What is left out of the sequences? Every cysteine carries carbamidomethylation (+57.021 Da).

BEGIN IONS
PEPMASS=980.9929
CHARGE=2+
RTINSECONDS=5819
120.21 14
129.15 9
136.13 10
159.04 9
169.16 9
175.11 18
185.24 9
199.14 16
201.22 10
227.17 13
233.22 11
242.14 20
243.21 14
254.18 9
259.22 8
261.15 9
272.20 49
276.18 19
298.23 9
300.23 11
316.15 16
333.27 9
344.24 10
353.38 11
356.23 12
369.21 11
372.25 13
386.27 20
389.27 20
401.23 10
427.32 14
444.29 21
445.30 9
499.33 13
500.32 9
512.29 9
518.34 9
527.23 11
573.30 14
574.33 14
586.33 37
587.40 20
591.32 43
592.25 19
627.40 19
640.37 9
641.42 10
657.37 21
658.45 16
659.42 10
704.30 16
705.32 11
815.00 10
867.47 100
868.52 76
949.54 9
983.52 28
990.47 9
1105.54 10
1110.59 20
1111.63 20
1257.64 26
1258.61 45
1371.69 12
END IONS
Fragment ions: [(272.20, "y2"), (386.27, "y3"), (499.33, "y4"), (586.33, "y5"), (657.37, "y6"), (867.47, "y8"), (1110.59, "y10"), (1257.64, "y11"), (316.15, "b3"), (444.29, "b4"), (591.32, "b5"), (704.30, "b6"), (254.18, "y2-H2O"), (369.21, "y3-NH3"), (640.37, "y6-NH3"), (298.23, "b3-H2O"), (573.30, "b5-H2O"), (175.11, "y1 or a2"), (120.21, "imm F"), (592.25, "b5 isotope")]
Match: SDIQM(ox)IFQDPLASLNPR
How sure: high
Mods: oxidation on M5
Calculated monoisotopic mass: 1959.9724 Da
Error: -0.6 ppm
Share of listed intensity explained: 43%
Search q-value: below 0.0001

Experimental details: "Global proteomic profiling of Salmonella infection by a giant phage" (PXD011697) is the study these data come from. In terms of species, the sample is from Salmonella phage SPN3US. Sample conditions: material: cells; medium: M9CA medium with glucose. Peptides were produced with trypsin as the protease. Instrument = Orbitrap Fusion Lumos. Fragment tolerance: 0.5 m/z.